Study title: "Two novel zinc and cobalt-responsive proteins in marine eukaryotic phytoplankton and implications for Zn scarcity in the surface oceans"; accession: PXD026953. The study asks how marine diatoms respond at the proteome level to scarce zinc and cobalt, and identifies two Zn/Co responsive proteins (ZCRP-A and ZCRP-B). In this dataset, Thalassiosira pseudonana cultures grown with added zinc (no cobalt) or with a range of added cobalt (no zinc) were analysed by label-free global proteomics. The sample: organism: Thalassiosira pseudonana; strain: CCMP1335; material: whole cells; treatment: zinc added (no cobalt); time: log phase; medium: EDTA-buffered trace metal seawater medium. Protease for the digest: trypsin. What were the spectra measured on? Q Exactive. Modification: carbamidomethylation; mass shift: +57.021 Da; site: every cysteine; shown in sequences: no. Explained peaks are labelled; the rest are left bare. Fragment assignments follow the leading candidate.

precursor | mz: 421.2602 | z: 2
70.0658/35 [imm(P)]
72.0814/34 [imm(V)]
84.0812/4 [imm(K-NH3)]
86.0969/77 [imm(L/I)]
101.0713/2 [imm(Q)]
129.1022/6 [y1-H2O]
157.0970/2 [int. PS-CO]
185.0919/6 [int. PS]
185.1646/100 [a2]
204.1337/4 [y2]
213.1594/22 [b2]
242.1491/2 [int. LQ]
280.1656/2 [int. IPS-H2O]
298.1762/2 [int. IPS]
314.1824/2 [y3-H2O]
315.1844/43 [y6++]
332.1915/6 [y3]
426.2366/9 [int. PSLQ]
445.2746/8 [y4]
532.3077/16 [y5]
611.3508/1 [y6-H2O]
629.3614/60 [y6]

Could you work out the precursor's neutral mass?
840.506 Da, from (m/z − 1.00728) × 2.

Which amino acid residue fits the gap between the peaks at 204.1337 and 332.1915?
The step is 128.0578; glutamine (Q) has residue mass 128.0586 and matches it.

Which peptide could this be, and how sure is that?
- VIPSLQGK	confident, 99%